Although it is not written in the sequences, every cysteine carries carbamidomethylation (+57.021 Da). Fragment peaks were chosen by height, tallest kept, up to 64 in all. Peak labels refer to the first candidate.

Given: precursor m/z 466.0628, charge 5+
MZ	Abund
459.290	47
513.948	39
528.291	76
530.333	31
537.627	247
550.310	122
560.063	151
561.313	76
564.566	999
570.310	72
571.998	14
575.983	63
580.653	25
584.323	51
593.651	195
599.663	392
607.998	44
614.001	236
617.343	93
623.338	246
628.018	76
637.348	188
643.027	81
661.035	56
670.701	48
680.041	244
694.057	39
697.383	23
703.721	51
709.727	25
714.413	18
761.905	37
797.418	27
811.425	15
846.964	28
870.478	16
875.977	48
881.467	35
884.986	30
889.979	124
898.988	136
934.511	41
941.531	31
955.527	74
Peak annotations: 459.290 -> y4+, 530.333 -> y5+, 714.413 -> y13++, 537.627 -> b14+++, 898.988 -> b16++, 599.663 -> b16+++, 934.511 -> b17++, 623.338 -> b17+++, 661.035 -> b18+++, 703.721 -> b19+++, 528.291 -> y10-NH3++, 881.467 -> b8-H2O+, 697.383 -> b12-NH3++, 797.418 -> b14-NH3++, 846.964 -> b15-NH3++, 889.979 -> b16-H2O++
Top hit: AGTLRDREIELRAEVSAIQAK, strong
PTMs: none
Theoretical neutral mass: 2325.2765 Da
Error: +0.5 ppm
Cleavages seen: 6 of 20
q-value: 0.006
Residues whose order the peaks leave open: A1-E8, I9-E14, V15-S16, A20-K21

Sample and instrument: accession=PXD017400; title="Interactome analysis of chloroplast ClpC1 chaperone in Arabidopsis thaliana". The specimen is from Arabidopsis thaliana. Recorded for this sample: material: rosette leaf, StrepTactin affinity eluate. The protease here was trypsin. Spectra were acquired on Q Exactive.